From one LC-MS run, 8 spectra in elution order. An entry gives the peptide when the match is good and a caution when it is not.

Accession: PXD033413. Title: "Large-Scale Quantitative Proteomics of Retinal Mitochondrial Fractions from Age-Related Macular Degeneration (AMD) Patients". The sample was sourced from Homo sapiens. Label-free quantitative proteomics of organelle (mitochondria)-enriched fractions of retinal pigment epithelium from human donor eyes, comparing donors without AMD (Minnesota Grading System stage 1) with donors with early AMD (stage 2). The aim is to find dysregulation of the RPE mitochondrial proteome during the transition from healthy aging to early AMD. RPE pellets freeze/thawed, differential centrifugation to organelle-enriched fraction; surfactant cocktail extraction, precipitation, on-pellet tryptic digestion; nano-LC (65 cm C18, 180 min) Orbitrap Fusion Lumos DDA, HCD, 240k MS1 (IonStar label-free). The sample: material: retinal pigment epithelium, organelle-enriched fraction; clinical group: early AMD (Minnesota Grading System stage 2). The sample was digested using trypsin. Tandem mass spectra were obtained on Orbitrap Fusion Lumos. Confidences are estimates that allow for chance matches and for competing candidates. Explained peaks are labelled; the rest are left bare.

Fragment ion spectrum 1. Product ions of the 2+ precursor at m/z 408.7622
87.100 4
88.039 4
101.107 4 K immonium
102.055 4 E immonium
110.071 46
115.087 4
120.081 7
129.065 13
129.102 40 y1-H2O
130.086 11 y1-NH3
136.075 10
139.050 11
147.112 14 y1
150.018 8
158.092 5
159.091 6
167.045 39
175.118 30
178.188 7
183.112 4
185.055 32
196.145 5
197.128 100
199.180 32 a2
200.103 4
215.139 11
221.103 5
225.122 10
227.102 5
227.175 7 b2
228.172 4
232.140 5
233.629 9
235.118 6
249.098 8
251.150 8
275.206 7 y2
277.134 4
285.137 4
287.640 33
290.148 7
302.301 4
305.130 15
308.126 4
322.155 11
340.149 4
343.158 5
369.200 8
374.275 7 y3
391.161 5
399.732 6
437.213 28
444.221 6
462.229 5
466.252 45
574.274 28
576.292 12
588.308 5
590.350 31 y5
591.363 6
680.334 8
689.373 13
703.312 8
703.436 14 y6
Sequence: LLSEVKK
Confidence: 70%

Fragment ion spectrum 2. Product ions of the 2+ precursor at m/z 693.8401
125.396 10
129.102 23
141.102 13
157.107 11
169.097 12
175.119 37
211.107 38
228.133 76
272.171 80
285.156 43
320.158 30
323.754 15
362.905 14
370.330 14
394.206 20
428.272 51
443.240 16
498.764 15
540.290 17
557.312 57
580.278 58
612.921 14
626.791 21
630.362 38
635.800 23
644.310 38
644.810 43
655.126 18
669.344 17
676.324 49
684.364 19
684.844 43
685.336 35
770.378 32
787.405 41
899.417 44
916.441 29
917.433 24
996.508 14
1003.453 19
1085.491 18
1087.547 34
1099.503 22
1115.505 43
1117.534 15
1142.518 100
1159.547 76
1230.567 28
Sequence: no peptide assigned

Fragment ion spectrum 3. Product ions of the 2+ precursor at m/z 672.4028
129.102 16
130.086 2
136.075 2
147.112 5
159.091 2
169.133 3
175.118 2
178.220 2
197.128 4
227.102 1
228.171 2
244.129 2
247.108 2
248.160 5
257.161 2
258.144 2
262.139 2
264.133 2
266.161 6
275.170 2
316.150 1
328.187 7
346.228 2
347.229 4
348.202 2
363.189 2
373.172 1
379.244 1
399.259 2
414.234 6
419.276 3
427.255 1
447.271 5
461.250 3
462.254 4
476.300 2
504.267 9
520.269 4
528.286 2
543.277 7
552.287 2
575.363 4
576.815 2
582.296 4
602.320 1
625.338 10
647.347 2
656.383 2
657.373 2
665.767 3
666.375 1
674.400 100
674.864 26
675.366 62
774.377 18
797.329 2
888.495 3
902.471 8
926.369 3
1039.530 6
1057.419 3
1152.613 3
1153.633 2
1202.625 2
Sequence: unidentified

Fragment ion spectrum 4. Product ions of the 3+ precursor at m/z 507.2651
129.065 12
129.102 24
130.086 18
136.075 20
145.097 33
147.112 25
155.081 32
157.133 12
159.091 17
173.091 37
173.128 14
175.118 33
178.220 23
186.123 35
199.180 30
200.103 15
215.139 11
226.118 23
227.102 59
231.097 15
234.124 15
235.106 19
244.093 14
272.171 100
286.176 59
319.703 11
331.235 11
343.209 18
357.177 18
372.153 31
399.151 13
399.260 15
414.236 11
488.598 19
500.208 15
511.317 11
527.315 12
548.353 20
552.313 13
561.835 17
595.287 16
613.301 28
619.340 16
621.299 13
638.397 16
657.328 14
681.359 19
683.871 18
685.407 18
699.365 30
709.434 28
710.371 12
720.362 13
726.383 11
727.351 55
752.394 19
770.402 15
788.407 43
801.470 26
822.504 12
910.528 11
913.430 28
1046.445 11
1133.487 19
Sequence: no confident match

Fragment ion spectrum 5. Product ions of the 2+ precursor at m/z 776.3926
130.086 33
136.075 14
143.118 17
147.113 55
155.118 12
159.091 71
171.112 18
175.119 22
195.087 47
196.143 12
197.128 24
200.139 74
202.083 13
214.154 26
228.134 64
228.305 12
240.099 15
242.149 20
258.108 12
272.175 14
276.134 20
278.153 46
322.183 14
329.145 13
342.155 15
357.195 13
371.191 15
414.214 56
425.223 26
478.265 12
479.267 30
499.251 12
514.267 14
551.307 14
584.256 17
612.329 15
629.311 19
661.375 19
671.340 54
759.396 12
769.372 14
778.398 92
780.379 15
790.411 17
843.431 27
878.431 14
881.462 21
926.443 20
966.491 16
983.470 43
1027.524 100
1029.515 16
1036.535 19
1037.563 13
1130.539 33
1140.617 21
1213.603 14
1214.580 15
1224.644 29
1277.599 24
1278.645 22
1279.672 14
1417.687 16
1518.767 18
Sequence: unassigned

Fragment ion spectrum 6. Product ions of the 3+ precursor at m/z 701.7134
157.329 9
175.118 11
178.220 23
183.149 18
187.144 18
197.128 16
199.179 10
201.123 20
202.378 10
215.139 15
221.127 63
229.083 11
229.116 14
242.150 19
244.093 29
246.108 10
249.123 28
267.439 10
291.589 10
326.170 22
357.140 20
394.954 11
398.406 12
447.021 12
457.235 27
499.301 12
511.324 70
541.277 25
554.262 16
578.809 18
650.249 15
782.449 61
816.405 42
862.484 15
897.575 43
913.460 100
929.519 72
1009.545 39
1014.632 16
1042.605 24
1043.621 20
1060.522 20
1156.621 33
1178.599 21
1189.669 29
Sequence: no confident match
Seems to contain ions of: RTVAAPSVFIFPPSDEQLK (3+), giving b5 (499.301); b8 (782.449); y7 (816.405); y8 (913.460); b9 (929.519); b10 (1042.605); b11 (1189.669)

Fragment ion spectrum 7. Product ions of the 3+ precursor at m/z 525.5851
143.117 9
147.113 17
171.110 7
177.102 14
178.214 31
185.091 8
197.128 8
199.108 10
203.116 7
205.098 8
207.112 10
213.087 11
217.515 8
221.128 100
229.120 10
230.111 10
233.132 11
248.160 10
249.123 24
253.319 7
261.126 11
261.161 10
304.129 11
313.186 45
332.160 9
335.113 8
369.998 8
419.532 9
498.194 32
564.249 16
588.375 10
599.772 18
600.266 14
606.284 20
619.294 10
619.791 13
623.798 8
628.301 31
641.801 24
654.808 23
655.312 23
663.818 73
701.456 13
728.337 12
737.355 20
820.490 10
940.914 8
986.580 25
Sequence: no peptide assigned

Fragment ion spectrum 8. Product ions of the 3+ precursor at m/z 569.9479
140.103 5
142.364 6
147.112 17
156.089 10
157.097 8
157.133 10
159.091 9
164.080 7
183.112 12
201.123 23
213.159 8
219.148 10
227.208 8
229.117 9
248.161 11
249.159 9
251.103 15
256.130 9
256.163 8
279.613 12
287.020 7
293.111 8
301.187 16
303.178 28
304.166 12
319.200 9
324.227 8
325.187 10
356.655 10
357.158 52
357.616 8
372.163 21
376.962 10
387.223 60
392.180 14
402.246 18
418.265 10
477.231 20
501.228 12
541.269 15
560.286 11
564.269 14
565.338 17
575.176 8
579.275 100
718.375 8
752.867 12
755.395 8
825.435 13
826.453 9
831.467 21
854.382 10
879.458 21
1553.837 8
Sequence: no peptide assigned